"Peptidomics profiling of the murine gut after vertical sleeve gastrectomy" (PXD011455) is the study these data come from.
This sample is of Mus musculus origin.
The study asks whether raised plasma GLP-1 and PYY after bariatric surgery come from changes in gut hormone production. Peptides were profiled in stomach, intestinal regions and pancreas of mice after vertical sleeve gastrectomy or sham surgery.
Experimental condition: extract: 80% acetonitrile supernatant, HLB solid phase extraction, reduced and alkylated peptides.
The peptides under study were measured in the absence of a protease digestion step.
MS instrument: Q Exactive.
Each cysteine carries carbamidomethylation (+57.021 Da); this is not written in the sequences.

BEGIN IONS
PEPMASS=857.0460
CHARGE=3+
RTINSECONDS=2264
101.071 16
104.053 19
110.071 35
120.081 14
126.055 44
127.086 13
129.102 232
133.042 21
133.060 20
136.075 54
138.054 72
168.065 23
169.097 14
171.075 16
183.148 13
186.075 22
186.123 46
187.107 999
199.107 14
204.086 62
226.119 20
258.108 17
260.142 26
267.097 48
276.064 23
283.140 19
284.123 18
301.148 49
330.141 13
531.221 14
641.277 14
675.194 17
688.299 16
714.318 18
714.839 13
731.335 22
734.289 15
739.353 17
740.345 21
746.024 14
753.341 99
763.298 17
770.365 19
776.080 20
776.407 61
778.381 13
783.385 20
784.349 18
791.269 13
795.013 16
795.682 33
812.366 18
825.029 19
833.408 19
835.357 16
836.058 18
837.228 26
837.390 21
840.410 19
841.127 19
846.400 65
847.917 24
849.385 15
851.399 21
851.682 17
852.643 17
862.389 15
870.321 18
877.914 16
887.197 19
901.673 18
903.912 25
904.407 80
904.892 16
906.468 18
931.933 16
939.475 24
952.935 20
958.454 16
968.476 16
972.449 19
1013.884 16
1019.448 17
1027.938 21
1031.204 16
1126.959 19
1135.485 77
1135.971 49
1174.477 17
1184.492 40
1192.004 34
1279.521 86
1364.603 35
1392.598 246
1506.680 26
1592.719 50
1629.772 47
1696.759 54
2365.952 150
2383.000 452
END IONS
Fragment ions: y2 = 187.107 | y3 = 301.148 | y7 = 763.298 | y19 2+ = 1126.959 | b2 = 260.142 | b6 = 734.289 | b7 = 862.389 | b10 = 1279.521 | b11 = 1392.598 | b12 2+ = 753.341 | b13 = 1592.719 | b14 2+ = 846.400 | b15 2+ = 903.912 | b20 = 2383.000 | b20 2+ = 1192.004 | y2-H2O = 169.097 | y3-H2O = 283.140 | y3-NH3 = 284.123 | b11-NH3 2+ = 688.299 | b14-H2O 2+ = 837.390 | b20-NH3 = 2365.952 | a11 = 1364.603 | internal-KG = 186.123 | internal-QE = 258.108 | internal-DC = 276.064 | internal-TNN = 330.141 | internal-CQEI = 531.221 | Q immonium = 101.071 | M immonium = 104.053 | C(cam) immonium = 133.042
Peptide matches:
  MKGQCEKCQEILSVDCSTNNPA (confident)
Mods: only the fixed ones
Chemical formula: C101H169N31O39S4
Explained intensity: 57%
Backbone bonds with an ion: 12 of 21
Taxon: Mus musculus